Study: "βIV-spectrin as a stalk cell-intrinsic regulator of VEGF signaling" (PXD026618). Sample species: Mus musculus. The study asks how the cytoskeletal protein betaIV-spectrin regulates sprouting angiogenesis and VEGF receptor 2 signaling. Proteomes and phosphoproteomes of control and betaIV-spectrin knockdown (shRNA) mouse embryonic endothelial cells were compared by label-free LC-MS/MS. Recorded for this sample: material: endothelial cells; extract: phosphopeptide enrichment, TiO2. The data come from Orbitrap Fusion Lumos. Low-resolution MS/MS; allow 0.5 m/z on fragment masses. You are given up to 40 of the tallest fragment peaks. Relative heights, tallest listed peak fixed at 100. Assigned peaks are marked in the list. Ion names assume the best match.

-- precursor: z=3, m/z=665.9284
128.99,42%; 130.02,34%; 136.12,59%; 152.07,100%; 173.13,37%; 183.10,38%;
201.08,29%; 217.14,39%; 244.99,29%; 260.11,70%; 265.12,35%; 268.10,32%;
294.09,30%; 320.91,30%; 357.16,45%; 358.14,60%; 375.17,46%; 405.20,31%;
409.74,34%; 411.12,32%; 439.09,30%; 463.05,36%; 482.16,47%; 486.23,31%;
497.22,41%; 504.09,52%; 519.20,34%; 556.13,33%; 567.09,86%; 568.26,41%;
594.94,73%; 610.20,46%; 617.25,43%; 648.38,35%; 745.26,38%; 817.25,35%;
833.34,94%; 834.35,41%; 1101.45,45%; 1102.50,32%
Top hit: unknown
Observed mass: 1994.763 Da